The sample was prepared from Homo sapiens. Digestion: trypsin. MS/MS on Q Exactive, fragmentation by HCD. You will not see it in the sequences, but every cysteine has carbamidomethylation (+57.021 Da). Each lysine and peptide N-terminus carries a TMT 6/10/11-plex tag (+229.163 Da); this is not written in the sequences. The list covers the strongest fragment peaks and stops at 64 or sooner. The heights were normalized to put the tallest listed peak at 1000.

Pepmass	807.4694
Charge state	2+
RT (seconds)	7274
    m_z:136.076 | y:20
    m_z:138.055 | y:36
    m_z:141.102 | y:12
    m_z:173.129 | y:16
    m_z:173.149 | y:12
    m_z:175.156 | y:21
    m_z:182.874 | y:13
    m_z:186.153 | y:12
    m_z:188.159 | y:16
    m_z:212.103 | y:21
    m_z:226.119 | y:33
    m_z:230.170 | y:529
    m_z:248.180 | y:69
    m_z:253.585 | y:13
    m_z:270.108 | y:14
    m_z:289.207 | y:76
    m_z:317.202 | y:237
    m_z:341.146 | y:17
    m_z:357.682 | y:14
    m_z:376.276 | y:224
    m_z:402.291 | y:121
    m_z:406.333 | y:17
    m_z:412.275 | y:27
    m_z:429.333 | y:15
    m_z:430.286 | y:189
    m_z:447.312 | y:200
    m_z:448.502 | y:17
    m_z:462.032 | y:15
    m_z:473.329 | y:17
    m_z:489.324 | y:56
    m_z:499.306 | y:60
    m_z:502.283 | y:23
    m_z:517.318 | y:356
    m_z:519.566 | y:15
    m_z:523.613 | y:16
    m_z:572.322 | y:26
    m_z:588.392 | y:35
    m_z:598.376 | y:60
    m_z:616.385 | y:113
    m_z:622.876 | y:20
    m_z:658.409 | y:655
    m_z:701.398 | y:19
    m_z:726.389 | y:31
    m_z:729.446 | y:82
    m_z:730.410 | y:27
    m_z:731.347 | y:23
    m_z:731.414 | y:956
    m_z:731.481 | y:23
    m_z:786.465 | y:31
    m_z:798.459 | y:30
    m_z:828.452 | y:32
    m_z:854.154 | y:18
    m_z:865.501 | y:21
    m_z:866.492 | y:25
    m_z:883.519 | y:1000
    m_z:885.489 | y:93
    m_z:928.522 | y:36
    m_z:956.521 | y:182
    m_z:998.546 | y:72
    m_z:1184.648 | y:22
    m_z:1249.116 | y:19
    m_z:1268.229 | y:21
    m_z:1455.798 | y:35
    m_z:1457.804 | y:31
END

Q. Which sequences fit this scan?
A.
1) SLSVDPGAPNAK (prob. 99%)

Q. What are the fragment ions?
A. y7+ 883.52; b5+ 731.41; y4+ 658.41; whole tag 230.17; b3+ 517.32; b1+ 317.20; y1+ 376.28; y2+ 447.31; b2+ 430.29; b8+ 956.52; a2+ 402.29; b4+ 616.39; b7+ 885.49; y5+ 729.45; a1+ 289.21; y8+ 998.55; b3-H2O+ 499.31; b4-H2O+ 598.38; a3+ 489.32; a4+ 588.39; internal PGA 226.12; y6+ 786.47; prec-H2O++ 798.46; b2-H2O+ 412.28; y7-NH3+ 866.49; y10+ 1184.65; internal PN 212.10; internal DPGA 341.15; internal DPG 270.11

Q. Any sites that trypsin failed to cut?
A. No site was missed.

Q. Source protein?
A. Talin-2 (TLN2, Q9Y4G6), residues 1323 to 1334.

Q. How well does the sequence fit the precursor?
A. Taking 807.4668 as the calculated m/z, the error equals +3.2 ppm.